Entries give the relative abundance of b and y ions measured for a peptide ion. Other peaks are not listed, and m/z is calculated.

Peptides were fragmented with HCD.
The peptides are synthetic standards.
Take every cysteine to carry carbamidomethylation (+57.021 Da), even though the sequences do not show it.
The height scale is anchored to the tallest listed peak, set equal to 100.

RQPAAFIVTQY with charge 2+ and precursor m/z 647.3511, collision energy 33
[
182.081 | 30 y1
285.167 | 6 b2
310.140 | 13 y2
336.185 | 10 b6^2
392.727 | 12 b7^2
411.187 | 12 y3
442.261 | 5 b8^2
453.257 | 4 b4
492.785 | 7 b9^2
524.294 | 18 b5
671.362 | 81 b6
784.446 | 100 b7
883.515 | 72 b8
984.562 | 25 b9
1112.621 | 5 b10
]

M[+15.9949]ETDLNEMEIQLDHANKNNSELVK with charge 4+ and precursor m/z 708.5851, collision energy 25
[
147.113 | 21 y1
277.085 | 32 b2
378.133 | 11 b3
402.217 | 5 y7^2
493.160 | 16 b4
574.976 | 11 y15^3
606.244 | 11 b5
661.670 | 11 y17^3
684.847 | 21 y12^2
720.287 | 5 b6
741.389 | 37 y13^2
780.393 | 11 y20^3
803.426 | 11 y7
805.418 | 63 y14^2
818.736 | 16 y21^3
849.329 | 32 b7
852.418 | 42 y22^3
861.960 | 95 y15^2
926.482 | 100 y16^2
980.370 | 11 b8
992.002 | 37 y17^2
1056.523 | 16 y18^2
1109.413 | 11 b9
1113.545 | 16 y19^2
1227.600 | 42 y21^2
]

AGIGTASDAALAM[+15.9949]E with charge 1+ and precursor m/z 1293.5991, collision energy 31
[
295.096 | 71 y2
366.133 | 49 y3
400.219 | 13 b5
471.256 | 21 b6
479.217 | 19 y4
550.254 | 17 y5
558.288 | 18 b7
673.315 | 32 b8
744.352 | 57 b9
815.389 | 100 b10
928.473 | 40 b11
999.511 | 22 b12
]

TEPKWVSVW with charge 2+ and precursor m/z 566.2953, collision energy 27
[
205.097 | 97 y1
231.098 | 63 b2
304.166 | 16 y2
391.198 | 2 y3
414.716 | 2 b7^2
451.250 | 55 y7^2
642.325 | 4 b5
676.345 | 4 y5
741.393 | 8 b6
804.440 | 3 y6
828.425 | 19 b7
901.493 | 100 y7
927.493 | 40 b8
]

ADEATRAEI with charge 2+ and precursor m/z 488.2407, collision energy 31
[
132.102 | 23 y1
187.071 | 64 b2
316.114 | 20 b3
322.654 | 1 b6^2
387.151 | 3 b4
488.283 | 24 y4
589.330 | 68 y5
644.300 | 10 b6
660.367 | 100 y6
715.337 | 8 b7
789.410 | 86 y7
844.380 | 23 b8
904.437 | 26 y8
]

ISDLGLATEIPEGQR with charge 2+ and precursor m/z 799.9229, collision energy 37
[
175.119 | 20 y1
201.123 | 18 b2
303.178 | 3 y2
316.150 | 48 b3
360.199 | 43 y3
486.256 | 20 b5
489.242 | 4 y4
557.299 | 7 y10^2
586.294 | 100 y5
599.340 | 3 b6
699.378 | 54 y6
828.421 | 27 y7
929.469 | 69 y8
1000.506 | 96 y9
1113.590 | 23 y10
1170.611 | 62 y11
1283.695 | 7 y12
1398.722 | 6 y13
1485.754 | 5 y14
]

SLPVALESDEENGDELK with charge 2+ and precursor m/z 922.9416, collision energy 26
[
147.113 | 2 y1
201.123 | 2 b2
260.197 | 3 y2
298.176 | 5 b3
389.239 | 2 y3
397.245 | 3 b4
468.282 | 7 b5
561.288 | 2 y5
581.366 | 3 b6
675.331 | 3 y6
710.408 | 3 b7
724.823 | 2 y13^2
804.373 | 2 y7
822.884 | 100 y15^2
933.416 | 3 y8
1048.443 | 7 y9
1135.475 | 18 y10
1264.518 | 19 y11
1377.602 | 13 y12
1448.639 | 12 y13
1644.760 | 2 y15
]

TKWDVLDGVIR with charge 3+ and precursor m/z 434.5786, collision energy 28
[
175.119 | 9 y1
230.150 | 8 b2
266.132 | 3 b4^2
280.164 | 2 y5^2
288.203 | 23 y2
315.666 | 2 b5^2
336.706 | 2 y6^2
387.271 | 6 y3
416.229 | 2 b3
444.293 | 56 y4
531.256 | 17 b4
559.320 | 100 y5
630.325 | 39 b5
672.404 | 11 y6
743.409 | 2 b6
]

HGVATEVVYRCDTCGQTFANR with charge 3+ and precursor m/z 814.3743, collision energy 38
[
175.119 | 27 y1
195.088 | 100 b2
294.156 | 34 b3
360.199 | 4 y3
365.193 | 15 b4
595.283 | 4 b6
608.315 | 4 y5
694.352 | 4 b7
793.395 | 5 y7
824.851 | 4 y13^2
874.386 | 5 y14^2
923.920 | 13 y15^2
956.484 | 4 b9
988.441 | 7 y16^2
1038.965 | 13 y17^2
1054.474 | 30 y9
1074.484 | 40 y18^2
1124.018 | 26 y19^2
1152.528 | 54 y20^2
]

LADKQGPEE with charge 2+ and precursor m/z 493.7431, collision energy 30
[
148.060 | 100 y1
185.128 | 53 b2
277.103 | 5 y2
300.155 | 4 b3
374.156 | 9 y3
431.177 | 14 y4
437.201 | 5 y8^2
559.236 | 9 y5
613.330 | 6 b6
687.331 | 12 y6
802.358 | 97 y7
839.426 | 15 b8
873.395 | 72 y8
]

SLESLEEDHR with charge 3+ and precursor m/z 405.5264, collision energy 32
[
175.119 | 38 y1
201.123 | 33 b2
214.106 | 1 y3^2
278.627 | 1 y4^2
312.178 | 100 y2
330.166 | 5 b3
343.149 | 4 y5^2
399.691 | 7 y6^2
427.205 | 14 y3
443.207 | 8 y7^2
507.728 | 2 y8^2
556.247 | 39 y4
685.290 | 57 y5
798.374 | 16 y6
885.406 | 10 y7
]

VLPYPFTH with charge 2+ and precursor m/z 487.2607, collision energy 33
[
156.077 | 67 y1
213.160 | 12 b2
257.124 | 31 y2
381.184 | 11 y6^2
404.193 | 6 y3
501.246 | 100 y4
664.309 | 16 y5
761.362 | 19 y6
]

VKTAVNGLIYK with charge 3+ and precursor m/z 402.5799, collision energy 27
[
147.113 | 52 y1
200.631 | 1 b4^2
212.134 | 8 y3^2
228.171 | 11 b2
250.166 | 4 b5^2
268.676 | 4 y4^2
307.187 | 4 b6^2
310.176 | 100 y2
329.218 | 3 b3
335.698 | 4 b7^2
354.208 | 2 y6^2
400.255 | 26 b4
423.260 | 100 y3
499.324 | 14 b5
536.344 | 24 y4
553.832 | 18 y10^2
593.366 | 50 y5
613.367 | 2 b6
670.388 | 17 b7
707.409 | 39 y6
783.472 | 4 b8
806.477 | 5 y7
877.514 | 4 y8
978.562 | 4 y9
]

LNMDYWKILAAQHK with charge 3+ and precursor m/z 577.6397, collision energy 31
[
147.113 | 11 y1
228.134 | 70 b2
277.656 | 5 y5^2
284.172 | 33 y2
334.198 | 6 y6^2
359.175 | 3 b3
390.740 | 4 y7^2
412.230 | 9 y3
454.787 | 11 y8^2
474.202 | 4 b4
476.223 | 1 b7^2
483.267 | 30 y4
532.765 | 1 b8^2
547.827 | 17 y9^2
554.305 | 78 y5
629.359 | 33 y10^2
637.265 | 3 b5
667.389 | 65 y6
686.872 | 45 y11^2
752.392 | 100 y12^2
780.473 | 46 y7
792.903 | 4 b13^2
809.414 | 99 y13^2
823.344 | 6 b6
908.568 | 22 y8
951.439 | 9 b7
1064.523 | 10 b8
1094.647 | 8 y9
1257.710 | 2 y10
1372.737 | 3 y11
]